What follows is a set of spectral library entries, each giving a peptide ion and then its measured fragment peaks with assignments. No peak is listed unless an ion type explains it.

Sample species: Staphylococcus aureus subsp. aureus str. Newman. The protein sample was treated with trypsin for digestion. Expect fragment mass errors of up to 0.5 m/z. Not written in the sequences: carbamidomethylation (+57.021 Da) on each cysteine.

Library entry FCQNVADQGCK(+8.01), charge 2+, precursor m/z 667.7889
308.2 83 b2
372.3 54 y3
482.4 50 y4-H2O
500.3 114 y4
594.2 198 y10^2
615.3 320 y5
632.4 196 b5-NH3
649.5 999 b5
658.6 855 parent-H2O^2
686.4 470 y6
703.5 57 b6-NH3
720.4 83 b6
785.5 118 y7
835.5 75 b7
899.6 235 y8
1010.5 131 y9-NH3
1027.6 205 y9
1180.7 48 b10
Assignment confidence: 0.99

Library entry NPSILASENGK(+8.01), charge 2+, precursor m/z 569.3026
212.0 81 b2 or y2
281.1 114 b3-H2O
394.2 126 b4-H2O
412.1 77 b4
455.1 93 y4
508.4 82 b5-NH3
512.2 260 y10^2
525.4 171 b5
542.3 190 y5
560.3 999 parent-H2O^2
596.3 88 b6
613.3 396 y6
708.5 29 y7-H2O
726.4 710 y7
727.5 33 y7 M+1
839.5 203 y8
926.6 131 y9 or b9
Assignment confidence: 0.99

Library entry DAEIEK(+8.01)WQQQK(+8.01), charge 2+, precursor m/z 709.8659
316.0 314 b3
393.2 102 y3-H2O
429.2 136 b4
521.2 98 y4-H2O
522.3 151 y4-NH3
539.3 159 y4
552.3 376 y8^2
558.4 132 b5
608.0 235 y9-H2O^2
617.0 368 y9^2
652.3 999 y10^2
701.1 881 parent-H2O^2
725.4 685 y5
861.5 634 y6
862.5 125 y6 M+1
880.5 167 b7
972.6 101 y7-H2O
990.6 809 y7
1008.6 175 b8
1103.7 201 y8
1136.6 127 b9
1264.7 147 b10
Assignment confidence: 0.99

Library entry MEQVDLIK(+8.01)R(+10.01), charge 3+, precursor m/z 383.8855
167.1 144 y1-H2O
185.1 999 y1
233.1 55 a2
261.1 89 b2
274.2 102 y4^2
434.5 25 y3
436.5 347 y7-H2O^2
445.3 424 y7^2
500.8 258 y8-H2O^2
509.8 638 y8^2
603.3 18 b5
662.6 23 y5
Assignment confidence: 0.98

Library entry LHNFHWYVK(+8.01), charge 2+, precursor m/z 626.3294
234.1 61 b2-NH3
251.2 317 b2
365.3 86 b3
417.4 126 y3
500.1 121 b7^2
549.5 286 b8^2
570.1 850 y8^2
603.6 266 y4
604.6 106 y4 M+1
617.6 831 parent-H2O^2
649.4 87 b5
740.5 126 y5
741.5 60 y5 M+1
818.6 47 b6-NH3
835.5 122 b6
836.5 63 b6 M+1
887.6 232 y6
888.7 113 y6 M+1
998.6 85 b7
1001.6 999 y7
1002.6 405 y7 M+1
1097.7 292 b8
1098.7 112 b8 M+1
Assignment confidence: 0.99

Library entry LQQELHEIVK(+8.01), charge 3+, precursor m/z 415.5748
137.2 36 y1-H2O
225.1 97 b2-NH3
242.1 202 b2
317.2 38 y5^2
373.8 263 y6^2
438.3 66 y7^2
502.3 999 y8^2
566.2 905 y9^2
595.4 162 b5-NH3
596.4 54 b5-NH3 M+1
633.4 36 y5
746.6 37 y6
Assignment confidence: 0.99